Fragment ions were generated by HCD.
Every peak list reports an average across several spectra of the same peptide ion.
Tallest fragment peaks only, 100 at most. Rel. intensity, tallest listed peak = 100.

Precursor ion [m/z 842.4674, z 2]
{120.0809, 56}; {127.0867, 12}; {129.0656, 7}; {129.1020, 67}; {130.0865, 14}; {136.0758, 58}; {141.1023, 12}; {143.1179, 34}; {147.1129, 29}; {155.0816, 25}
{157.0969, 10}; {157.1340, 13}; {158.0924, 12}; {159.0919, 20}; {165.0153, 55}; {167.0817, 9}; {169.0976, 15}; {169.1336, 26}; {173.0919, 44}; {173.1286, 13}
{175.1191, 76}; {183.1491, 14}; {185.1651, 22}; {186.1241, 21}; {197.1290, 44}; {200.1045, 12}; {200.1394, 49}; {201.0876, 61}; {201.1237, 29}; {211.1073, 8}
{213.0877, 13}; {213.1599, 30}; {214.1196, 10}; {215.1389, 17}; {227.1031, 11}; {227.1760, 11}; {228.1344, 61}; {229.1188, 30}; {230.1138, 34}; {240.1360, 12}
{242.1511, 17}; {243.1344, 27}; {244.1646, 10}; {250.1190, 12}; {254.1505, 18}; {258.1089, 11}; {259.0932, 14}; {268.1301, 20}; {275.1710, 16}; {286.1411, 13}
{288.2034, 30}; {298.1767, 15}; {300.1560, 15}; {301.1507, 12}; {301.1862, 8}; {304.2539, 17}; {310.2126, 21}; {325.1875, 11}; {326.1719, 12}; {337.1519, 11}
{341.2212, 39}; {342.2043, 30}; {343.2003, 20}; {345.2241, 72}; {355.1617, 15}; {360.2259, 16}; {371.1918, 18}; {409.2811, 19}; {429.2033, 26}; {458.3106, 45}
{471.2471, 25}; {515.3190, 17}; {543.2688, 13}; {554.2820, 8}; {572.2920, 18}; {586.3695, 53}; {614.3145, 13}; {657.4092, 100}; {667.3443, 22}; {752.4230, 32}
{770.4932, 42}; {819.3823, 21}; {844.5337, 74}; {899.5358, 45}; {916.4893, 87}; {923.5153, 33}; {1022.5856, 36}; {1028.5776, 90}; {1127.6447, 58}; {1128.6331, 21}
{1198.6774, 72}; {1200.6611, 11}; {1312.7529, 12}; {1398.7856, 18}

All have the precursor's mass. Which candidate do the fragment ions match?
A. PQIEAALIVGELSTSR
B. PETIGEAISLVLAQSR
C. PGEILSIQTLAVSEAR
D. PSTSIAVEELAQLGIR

Choose D, PSTSIAVEELAQLGIR.

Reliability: confident
Annotated peaks:
- y1 +R, 175.1191
- y2 +I, 288.2034
- y3 +G, 345.2241
- y4 +L, 458.3106
- y5 +Q, 586.3695
- y6 +A, 657.4092
- y7 +L, 770.4932
- y8 +E, 899.5358
- y9 +E, 1028.5776
- y10 +V, 1127.6447
- y11 +A, 1198.6774
- y13 +SI, 1398.7856
- b3 +PST, 286.1411
- y1-NH3, 158.0924
- b2-H2O, 167.0817
- b3-H2O, 268.1301
- b4-H2O, 355.1617
- a2, 157.0969
- int. AVE, 300.1560
- int. AVEE, 429.2033
- int. VEEL, 471.2471
- y10 isotope, 1128.6331